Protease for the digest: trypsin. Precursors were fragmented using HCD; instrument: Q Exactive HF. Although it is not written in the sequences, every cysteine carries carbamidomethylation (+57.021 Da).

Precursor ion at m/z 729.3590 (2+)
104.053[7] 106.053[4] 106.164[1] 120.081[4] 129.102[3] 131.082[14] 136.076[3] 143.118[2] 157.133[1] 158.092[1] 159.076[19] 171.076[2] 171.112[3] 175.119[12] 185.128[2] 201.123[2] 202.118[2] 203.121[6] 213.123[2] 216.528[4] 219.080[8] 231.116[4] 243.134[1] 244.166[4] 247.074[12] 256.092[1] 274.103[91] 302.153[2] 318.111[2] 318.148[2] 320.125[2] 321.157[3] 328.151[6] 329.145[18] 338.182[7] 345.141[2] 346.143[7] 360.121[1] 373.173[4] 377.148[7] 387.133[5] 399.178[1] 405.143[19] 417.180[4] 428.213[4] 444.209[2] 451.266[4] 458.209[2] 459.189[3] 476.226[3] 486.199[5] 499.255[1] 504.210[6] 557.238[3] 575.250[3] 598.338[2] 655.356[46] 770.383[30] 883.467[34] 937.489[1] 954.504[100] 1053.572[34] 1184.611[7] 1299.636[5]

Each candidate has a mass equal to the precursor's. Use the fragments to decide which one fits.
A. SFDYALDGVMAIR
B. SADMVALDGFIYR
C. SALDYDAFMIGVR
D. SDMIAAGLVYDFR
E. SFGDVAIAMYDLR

Option B. b and y ion matches: 1 for A, 16 for B, 3 for C, 1 for D and 1 for E.

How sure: 0.99
Peak identities: immonium M at 104.053 | immonium F at 120.081 | a2 at 131.082 | immonium Y at 136.076 | internal-VA-CO at 143.118 | internal-AL-CO at 157.133 | y1-NH3 at 158.092 | b2 at 159.076 | internal-VA at 171.112 | y1 at 175.119 | internal-AL at 185.128 | internal-MV-CO at 203.121 | internal-DM-CO at 219.080 | internal-MV at 231.116 | internal-DM at 247.074 | b3-H2O at 256.092 | b3 at 274.103 | internal-MVA at 302.153 | internal-ADM at 318.111 | internal-DGF at 320.125 | y2-NH3 at 321.157 | y2 at 338.182 | internal-DMV at 346.143 | a4 at 377.148 | b4-H2O at 387.133 | b4 at 405.143 | internal-ADMV at 417.180 | y3 at 451.266 | b5-H2O at 486.199 | b5 at 504.210 | b6-H2O at 557.238 | b6 at 575.250 | y4 at 598.338 | y5 at 655.356 | y6 at 770.383 | y7 at 883.467 | y8 at 954.504 | y9 at 1053.572 | y10 at 1184.611 | y11 at 1299.636